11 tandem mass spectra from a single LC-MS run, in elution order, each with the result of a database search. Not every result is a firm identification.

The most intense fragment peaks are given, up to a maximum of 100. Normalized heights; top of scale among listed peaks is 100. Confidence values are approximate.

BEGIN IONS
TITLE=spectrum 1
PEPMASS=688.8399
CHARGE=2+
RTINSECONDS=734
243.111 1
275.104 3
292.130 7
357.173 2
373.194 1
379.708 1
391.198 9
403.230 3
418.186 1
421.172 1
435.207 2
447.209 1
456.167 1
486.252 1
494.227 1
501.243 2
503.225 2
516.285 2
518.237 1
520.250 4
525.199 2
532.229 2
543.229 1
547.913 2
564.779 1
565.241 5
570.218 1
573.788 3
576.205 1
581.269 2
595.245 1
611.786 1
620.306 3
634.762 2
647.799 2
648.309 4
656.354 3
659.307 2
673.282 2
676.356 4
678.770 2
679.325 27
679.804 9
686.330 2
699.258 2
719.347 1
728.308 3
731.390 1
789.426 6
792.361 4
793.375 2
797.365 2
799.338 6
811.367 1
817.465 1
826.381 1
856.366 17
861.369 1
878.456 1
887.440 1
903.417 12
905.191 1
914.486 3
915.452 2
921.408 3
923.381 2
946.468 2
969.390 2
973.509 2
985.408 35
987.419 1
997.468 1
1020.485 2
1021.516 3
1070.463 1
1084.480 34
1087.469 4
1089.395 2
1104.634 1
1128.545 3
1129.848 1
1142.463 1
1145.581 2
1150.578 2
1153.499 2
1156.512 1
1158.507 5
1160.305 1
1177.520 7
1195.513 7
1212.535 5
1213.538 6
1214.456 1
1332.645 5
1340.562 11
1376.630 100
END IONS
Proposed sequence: TENQNLC(+57.02)INAAK at M+1
Chance of being right: 0.70
Matched peaks: {"y4": 403.230, "b4-NH3": 456.167, "y10-NH3²⁺": 564.779, "b5-NH3": 570.218, "y6-NH3": 659.307, "y6": 676.356, "prec-H2O²⁺": 679.325, "y7": 789.426, "b9-NH3": 1070.463, "b9": 1087.469, "y10-NH3": 1128.545, "y10": 1145.581, "b10": 1158.507, "b11-NH3": 1212.535, "b11-NH3+i": 1213.538}

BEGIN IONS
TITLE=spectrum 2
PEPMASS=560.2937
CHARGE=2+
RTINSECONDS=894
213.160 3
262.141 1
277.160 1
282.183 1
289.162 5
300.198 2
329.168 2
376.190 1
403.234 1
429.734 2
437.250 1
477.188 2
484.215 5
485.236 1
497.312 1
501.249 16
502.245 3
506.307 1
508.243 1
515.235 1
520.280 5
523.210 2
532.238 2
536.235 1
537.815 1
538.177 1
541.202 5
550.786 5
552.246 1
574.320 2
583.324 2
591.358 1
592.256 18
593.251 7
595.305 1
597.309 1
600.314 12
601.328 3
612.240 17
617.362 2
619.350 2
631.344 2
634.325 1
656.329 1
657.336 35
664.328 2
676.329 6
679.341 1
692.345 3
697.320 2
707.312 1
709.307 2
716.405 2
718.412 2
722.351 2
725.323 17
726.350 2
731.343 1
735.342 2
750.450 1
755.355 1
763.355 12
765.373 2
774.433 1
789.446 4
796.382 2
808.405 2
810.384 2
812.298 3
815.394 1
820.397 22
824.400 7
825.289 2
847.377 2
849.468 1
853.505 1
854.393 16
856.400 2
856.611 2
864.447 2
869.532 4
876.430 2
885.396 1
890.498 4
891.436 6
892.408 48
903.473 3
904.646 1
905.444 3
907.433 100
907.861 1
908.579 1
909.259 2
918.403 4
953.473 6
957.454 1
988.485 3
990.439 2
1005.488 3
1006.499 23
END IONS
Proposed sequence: IVSYGVPDNR
Chance of being right: 0.99
Matched peaks: {"b2": 213.160, "b3-H2O": 282.183, "y2": 289.162, "b3": 300.198, "y6²⁺": 329.168, "y4-NH3": 484.215, "y4": 501.249, "b5": 520.280, "a6": 591.358, "y5": 600.314, "b6-H2O": 601.328, "b6": 619.350, "y6": 657.336, "b7": 716.405, "y7": 820.397, "y8": 907.433, "y9-H2O": 988.485, "y9": 1006.499}

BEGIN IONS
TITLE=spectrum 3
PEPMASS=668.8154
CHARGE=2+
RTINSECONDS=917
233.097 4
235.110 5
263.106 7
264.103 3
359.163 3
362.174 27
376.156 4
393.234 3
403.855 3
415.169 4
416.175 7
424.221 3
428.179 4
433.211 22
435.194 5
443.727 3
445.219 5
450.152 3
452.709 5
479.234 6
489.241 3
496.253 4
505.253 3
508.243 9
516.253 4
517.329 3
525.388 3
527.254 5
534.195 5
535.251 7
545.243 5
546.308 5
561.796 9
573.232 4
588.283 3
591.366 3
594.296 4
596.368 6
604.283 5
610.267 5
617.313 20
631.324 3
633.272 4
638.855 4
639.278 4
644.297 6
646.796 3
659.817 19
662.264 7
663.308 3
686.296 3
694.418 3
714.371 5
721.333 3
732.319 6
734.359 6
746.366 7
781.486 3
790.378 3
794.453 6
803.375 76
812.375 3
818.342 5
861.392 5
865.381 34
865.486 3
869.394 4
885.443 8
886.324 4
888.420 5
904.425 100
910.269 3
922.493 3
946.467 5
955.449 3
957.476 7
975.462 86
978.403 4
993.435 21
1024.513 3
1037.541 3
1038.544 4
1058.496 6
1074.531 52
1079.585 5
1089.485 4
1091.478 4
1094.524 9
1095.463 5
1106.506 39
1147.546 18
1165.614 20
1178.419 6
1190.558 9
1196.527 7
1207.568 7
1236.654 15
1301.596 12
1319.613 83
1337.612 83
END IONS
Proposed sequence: FDVATGEC(+71.04)QAPK
Chance of being right: 0.35
Matched peaks: {"a2": 235.110, "b2": 263.106, "b3": 362.174, "b4": 433.211, "y9-H2O²⁺": 479.234, "b5-H2O": 516.253, "y5": 617.313, "prec-H2O²⁺": 659.817, "y7": 803.375, "y8": 904.425, "y9": 975.462, "y10": 1074.531}

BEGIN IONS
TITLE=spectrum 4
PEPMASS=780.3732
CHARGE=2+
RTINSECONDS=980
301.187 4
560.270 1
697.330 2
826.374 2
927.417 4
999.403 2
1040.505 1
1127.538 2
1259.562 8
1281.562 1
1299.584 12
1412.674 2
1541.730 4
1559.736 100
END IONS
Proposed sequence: FIGDSITEHGSDPGK
Chance of being right: 0.99
Matched peaks: {"y3": 301.187, "y6": 560.270, "y7": 697.330, "y8": 826.374, "y9": 927.417, "y10": 1040.505, "y11": 1127.538, "b12": 1259.562, "y13": 1299.584, "y14": 1412.674, "prec": 1559.736}

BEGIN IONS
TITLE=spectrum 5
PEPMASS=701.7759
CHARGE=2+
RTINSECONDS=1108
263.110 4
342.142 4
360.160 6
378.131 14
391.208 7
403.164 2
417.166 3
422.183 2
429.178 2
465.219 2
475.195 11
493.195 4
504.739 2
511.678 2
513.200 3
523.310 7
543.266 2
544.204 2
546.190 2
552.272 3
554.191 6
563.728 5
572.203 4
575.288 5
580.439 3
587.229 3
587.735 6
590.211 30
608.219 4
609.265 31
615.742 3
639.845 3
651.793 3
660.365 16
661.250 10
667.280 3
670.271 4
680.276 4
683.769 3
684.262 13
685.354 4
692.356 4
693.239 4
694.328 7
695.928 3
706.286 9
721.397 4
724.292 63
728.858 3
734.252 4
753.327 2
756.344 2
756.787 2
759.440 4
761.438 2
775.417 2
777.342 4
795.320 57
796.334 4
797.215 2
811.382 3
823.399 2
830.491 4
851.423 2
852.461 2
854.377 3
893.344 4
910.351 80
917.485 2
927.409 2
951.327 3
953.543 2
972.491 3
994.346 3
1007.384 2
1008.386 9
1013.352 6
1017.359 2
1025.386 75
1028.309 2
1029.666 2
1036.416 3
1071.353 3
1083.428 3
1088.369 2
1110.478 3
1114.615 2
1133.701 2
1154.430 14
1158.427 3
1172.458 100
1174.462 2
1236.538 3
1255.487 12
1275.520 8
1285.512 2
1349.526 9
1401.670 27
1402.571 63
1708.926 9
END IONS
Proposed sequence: ETFDDADW(+31.99)ESR
Chance of being right: 0.90
Matched peaks: {"b3-H2O": 360.160, "internal-FDD": 378.131, "b4": 493.195, "y8²⁺": 513.200, "b5-H2O": 590.211, "b5": 608.219, "y4": 609.265, "b6-H2O": 661.250, "y5-H2O": 706.286, "y5": 724.292, "y6": 795.320, "y7-NH3": 893.344, "y7": 910.351, "b8-H2O": 994.346, "y8-H2O": 1007.384, "y8": 1025.386, "y9-H2O": 1154.430, "y9": 1172.458, "y10-H2O": 1255.487}

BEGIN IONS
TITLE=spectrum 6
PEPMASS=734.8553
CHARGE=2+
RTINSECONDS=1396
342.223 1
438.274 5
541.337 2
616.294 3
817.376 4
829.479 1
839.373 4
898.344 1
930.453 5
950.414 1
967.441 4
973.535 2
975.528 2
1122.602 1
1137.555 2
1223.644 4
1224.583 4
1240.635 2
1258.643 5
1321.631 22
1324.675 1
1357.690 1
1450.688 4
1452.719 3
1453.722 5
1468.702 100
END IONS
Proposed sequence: FPSGLQQ(+0.98)DGEYVK
Chance of being right: 0.80
Matched peaks: {"y7": 839.373, "y8-NH3": 950.414, "y8": 967.441, "y10": 1137.555, "y11": 1224.583, "y12": 1321.631, "prec": 1468.702}

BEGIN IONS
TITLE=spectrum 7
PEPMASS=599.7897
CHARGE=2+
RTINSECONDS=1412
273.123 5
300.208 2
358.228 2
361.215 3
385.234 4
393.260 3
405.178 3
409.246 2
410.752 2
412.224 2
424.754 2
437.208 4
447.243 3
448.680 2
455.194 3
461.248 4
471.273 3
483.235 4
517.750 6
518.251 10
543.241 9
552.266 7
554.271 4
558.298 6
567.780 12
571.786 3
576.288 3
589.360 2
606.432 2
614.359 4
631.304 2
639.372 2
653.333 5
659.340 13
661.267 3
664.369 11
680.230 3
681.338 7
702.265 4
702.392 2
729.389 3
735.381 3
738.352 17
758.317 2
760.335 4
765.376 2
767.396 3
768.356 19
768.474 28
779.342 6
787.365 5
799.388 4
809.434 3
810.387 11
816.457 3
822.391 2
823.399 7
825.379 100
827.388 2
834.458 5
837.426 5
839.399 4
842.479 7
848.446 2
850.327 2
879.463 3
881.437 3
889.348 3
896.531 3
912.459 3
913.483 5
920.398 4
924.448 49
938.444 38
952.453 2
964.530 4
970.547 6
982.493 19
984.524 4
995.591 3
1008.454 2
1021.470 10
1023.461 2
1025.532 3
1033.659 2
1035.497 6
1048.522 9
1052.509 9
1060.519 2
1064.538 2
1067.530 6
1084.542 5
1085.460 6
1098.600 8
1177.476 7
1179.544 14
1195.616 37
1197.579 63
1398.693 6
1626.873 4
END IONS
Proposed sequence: SGQVSWEEFK at M+2
Chance of being right: 0.99
Matched peaks: {"b3": 273.123, "y8-H2O²⁺": 517.750, "y8-NH3²⁺": 518.251, "y4": 552.266, "y5": 738.352, "y6": 825.379, "y7": 924.448, "y8-NH3": 1035.497, "y8": 1052.509}

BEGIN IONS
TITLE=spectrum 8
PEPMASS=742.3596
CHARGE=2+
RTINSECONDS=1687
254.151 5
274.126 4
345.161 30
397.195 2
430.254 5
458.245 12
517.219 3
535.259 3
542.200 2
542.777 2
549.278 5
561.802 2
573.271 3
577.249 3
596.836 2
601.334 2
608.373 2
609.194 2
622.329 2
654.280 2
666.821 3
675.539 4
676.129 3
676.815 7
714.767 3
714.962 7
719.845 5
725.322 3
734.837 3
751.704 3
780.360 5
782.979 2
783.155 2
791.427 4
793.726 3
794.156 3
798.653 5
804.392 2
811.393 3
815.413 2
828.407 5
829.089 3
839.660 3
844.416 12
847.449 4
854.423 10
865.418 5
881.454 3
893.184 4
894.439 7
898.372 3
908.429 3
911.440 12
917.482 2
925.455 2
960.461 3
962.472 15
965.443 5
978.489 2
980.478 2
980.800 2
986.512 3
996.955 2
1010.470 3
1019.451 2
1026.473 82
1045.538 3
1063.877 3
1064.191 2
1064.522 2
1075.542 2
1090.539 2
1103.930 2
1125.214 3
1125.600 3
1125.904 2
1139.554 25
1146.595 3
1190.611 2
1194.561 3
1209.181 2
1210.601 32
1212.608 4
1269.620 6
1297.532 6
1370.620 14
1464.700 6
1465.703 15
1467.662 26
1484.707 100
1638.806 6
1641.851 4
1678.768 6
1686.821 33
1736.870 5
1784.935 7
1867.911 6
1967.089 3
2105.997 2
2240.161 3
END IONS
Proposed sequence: LC(+57.02)AIN(+0.98)GGTFM(+15.99)LNR
Chance of being right: 0.99
Matched peaks: {"b2": 274.126, "b3": 345.161, "b4": 458.245, "y4": 549.278, "b5": 573.271, "y12-H2O²⁺": 676.815, "y8-CH4SO": 847.449, "y7": 854.423, "y8": 911.440, "y9-CH4SO": 962.472, "y9": 1026.473, "y10": 1139.554, "y11-CH4SO": 1146.595, "y11": 1210.601, "y12": 1370.620}

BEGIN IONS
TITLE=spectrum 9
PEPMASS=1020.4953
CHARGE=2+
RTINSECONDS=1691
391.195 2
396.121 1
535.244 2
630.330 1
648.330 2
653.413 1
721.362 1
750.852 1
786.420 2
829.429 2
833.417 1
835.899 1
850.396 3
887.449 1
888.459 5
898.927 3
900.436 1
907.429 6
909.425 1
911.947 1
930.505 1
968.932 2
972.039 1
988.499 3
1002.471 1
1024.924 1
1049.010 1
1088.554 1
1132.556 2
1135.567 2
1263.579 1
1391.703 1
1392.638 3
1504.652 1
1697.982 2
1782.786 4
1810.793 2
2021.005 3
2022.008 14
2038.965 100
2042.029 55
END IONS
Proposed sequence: ELEYLQENLGEQTTDTR at M+1
Chance of being right: 0.90
Matched peaks: {"y3": 391.195, "b4": 535.244, "b5-H2O": 630.330, "b5": 648.330, "y6": 721.362, "y7": 850.396, "y15²⁺": 898.927, "y8": 907.429, "b9": 1132.556, "y11": 1263.579, "prec": 2038.965}

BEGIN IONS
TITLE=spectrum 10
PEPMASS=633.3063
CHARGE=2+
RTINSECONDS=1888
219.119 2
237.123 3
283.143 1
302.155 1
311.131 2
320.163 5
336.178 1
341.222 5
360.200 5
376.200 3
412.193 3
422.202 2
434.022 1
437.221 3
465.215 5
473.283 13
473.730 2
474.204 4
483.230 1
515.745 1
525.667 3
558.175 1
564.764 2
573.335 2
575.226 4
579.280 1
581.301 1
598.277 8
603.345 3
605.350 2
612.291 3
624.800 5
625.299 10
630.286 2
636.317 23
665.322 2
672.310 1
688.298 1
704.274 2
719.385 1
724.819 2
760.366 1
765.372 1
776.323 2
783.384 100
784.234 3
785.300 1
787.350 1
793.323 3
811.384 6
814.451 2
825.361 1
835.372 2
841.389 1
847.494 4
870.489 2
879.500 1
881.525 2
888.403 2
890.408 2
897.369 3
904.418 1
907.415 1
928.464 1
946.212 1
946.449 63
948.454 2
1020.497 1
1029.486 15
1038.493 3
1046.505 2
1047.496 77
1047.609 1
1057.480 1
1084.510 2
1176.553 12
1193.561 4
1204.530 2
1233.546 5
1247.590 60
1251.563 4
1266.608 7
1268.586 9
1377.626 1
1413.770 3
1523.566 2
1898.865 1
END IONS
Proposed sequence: AFTYFM(+31.99)LGGAR
Chance of being right: 0.90
Matched peaks: {"b3-H2O": 302.155, "b3": 320.163, "y4": 360.200, "b4-H2O": 465.215, "y5": 473.283, "y8²⁺": 473.730, "b4": 483.230, "y9-NH3²⁺": 515.745, "b5-H2O": 612.291, "prec-NH3²⁺": 624.800, "b5": 630.286, "y6": 636.317, "y7": 783.384, "b6": 793.323, "b7-H2O": 888.403, "y8": 946.449, "y9-H2O": 1029.486, "y9": 1047.496, "y10-H2O": 1176.553}

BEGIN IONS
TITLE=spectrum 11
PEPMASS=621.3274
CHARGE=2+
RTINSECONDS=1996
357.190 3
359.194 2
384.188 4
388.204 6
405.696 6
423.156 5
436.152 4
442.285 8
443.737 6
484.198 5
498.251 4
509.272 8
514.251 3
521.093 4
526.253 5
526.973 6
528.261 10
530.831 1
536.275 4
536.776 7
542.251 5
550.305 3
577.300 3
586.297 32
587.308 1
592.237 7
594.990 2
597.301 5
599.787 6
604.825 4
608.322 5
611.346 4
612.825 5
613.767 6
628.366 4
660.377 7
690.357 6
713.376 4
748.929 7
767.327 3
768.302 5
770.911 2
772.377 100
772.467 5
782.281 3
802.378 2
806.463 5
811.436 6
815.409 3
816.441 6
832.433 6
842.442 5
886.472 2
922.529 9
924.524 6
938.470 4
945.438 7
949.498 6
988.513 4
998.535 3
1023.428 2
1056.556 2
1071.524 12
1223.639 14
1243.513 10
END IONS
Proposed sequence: GIWLWGQPQ(+0.98)R
Chance of being right: 0.85
Also possible: GIWLWGQ(+0.98)PQR (confidence 0.10)
Localization is not certain.
Matched peaks, taking the likeliest candidate: {"b3": 357.190, "y3-NH3": 384.188, "y8²⁺": 536.275, "y5": 586.297, "b6": 713.376, "y6": 772.377, "b8": 938.470, "y8": 1071.524}

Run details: Material from Phytophthora nicotianae was analysed. Sample conditions: material: zoospore flagella membrane fraction; time: zoospore stage; medium: V8 liquid medium, then 2% water agar for 7 days, zoospores released in water; extract: membrane-enriched (Mem-PER), SDS-PAGE gel band in-gel tryptic digest. Protease: trypsin. Analysis was carried out on timsTOF Pro.